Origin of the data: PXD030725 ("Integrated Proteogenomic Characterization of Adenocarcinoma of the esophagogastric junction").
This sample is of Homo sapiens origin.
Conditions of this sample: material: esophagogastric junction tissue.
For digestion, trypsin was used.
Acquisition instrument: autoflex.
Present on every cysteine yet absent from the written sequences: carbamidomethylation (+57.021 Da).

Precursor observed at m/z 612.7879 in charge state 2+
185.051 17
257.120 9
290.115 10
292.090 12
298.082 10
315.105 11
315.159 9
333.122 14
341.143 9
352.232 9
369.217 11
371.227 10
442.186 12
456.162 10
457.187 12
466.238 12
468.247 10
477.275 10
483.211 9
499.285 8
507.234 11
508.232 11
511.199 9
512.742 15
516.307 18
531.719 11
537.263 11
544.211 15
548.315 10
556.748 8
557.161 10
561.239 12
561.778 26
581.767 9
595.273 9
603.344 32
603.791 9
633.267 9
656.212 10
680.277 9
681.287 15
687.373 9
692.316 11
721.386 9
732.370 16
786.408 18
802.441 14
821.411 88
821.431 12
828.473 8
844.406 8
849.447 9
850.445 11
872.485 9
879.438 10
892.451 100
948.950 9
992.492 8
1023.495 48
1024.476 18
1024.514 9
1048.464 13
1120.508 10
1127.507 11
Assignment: NSMASMSQQLK (confident)
Molecular formula: C48H85N15O18S2 | Calculated monoisotopic mass: 1223.5638 Da | Precursor error: -2.1 ppm | Explained intensity: 36% | Source protein: Inhibitor of nuclear factor kappa-B kinase subunit beta (IKBKB, O14920) | Organism: Homo sapiens | Measured neutral mass: 1223.561 Da | Order not fixed by the main ion series: N1-S2, S5-M6, Q8-K11
Marked peaks: int(SMA) at 290.115 | b3 at 333.122 | y3-NH3 at 371.227 | y4-NH3 at 499.285 | y4 at 516.307 | y5 at 603.344 | parent-H2O 2+ at 603.791 | y7 at 821.411 | y8 at 892.451 | y9 at 1023.495